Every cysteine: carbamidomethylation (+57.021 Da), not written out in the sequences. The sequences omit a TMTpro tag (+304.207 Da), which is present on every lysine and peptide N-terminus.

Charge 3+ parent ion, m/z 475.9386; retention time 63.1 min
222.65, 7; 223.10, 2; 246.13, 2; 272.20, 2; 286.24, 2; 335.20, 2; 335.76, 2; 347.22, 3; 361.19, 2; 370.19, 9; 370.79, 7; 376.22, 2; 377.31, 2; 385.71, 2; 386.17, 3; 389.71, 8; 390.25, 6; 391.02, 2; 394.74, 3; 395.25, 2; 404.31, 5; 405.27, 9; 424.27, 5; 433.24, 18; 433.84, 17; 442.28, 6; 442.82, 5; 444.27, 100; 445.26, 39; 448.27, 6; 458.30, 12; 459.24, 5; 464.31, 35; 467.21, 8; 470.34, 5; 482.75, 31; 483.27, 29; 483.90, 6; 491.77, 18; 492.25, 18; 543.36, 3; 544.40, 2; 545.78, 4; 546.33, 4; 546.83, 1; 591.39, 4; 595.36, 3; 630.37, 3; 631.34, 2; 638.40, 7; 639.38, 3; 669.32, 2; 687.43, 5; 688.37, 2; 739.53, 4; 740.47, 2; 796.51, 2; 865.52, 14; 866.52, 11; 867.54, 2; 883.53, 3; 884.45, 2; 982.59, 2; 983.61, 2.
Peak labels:
y2 246.13
y3 347.22
y4 444.27
y4^2 222.65
y5 543.36
y5^2 272.20
y6 630.37
y7 687.43
y8^2 394.74
b1 404.31
b3 638.40
b4 739.53
b4^2 370.19
b5 796.51
b6 883.53
b6^2 442.28
b7 982.59
b7^2 491.77
b6-H2O 865.52
b6-H2O^2 433.24
b7-H2O^2 482.75
y4 iso1 445.26
y5 iso1 544.40
y6 iso1 631.34
b3 iso1 639.38
y7 iso1 688.37
b4 iso1 740.47
Best match: VSFTGSVPTAR, high
PTMs: only the fixed ones; Intensity explained: 56%; Bonds covered: 8 of 10; Protein match: 5-carboxymethyl-2-hydroxymuconate semialdehyde dehydrogenase (KY5_2590c, A0A291Q7U1); Protein positions: 243-253; Species: Streptomyces formicae; Order taken from the database: S2-F3, A10-R11

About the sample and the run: The sample originates from Streptomyces formicae. Sample details: material: whole-cell biomass; medium: SFM agar; time: 5 days growth. Proteolytic enzyme: trypsin. The peptide ions were fragmented by CID; the mass spectrometer was Orbitrap Eclipse. MS2 resolution: low (0.5 m/z tolerance).